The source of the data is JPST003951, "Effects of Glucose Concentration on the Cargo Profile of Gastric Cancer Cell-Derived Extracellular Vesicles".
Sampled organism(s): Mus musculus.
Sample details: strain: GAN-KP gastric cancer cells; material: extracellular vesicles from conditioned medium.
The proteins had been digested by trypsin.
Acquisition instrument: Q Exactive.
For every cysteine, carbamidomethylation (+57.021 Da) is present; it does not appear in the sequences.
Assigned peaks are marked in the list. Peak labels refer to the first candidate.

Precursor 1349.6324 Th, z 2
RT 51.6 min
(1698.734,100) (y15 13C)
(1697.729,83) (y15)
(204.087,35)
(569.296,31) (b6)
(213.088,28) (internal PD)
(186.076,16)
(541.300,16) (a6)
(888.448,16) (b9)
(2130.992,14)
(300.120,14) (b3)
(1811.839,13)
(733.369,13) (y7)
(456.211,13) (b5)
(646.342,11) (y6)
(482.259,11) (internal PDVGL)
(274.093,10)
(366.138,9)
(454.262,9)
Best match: SPDVGLYGVIPECGETYQSDLAEAK
Estimated confidence: 90%
Modified residues: only the fixed ones
Formula: C117H180N28O43S
Calculated monoisotopic mass: 2697.2480 Da
Error: +0.8 ppm
Intensity explained: 76%
Bonds covered: 7 of 24
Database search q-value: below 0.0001
Source protein: Ras GTPase-activating-like protein IQGAP1 (Iqgap1, Q9JKF1)
Location: 648-672
Organism: Mus musculus
Neutral mass: 2697.250 Da